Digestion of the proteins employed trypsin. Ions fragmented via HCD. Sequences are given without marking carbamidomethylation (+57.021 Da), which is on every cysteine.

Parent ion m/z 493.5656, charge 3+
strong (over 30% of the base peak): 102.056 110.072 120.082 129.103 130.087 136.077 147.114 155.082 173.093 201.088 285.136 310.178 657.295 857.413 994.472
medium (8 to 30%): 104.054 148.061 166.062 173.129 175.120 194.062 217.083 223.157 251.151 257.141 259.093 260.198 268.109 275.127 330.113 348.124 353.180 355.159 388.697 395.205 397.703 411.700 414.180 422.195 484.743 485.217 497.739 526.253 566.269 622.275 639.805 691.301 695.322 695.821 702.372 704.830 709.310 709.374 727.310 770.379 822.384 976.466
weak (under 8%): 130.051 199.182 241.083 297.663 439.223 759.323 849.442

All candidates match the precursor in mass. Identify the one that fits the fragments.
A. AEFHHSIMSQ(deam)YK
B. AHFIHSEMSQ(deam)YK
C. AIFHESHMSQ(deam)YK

A, i.e. AEFHHSIMSQ(deam)YK.

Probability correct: 99%
Ions assigned: imm(E) at 102.056, imm(M) at 104.054, imm(H) at 110.072, imm(F) at 120.082, y1-H2O at 129.103, y1-NH3 at 130.087, imm(Y) at 136.077, y1 at 147.114, a2 at 173.093, b2 at 201.088, SQ(deam) internal at 217.083, FH-CO internal at 257.141, HH internal at 275.127, FH internal at 285.136, y2 at 310.178, MSQ(deam)-H2O internal at 330.113, MSQ(deam) internal at 348.124, b6(2+) at 355.159, b7(2+) at 411.700, EFH internal at 414.180, y3-NH3 at 422.195, y3 at 439.223, b4 at 485.217, y8(2+) at 497.739, y4 at 526.253, y9(2+) at 566.269, b5 at 622.275, y10(2+) at 639.805, y5 at 657.295, b6-H2O at 691.301, y11-H2O(2+) at 695.322, y11-H2O(2+) 13C at 695.821, b6 at 709.310, y6 at 770.379, y7 at 857.413, y8-H2O at 976.466, y8 at 994.472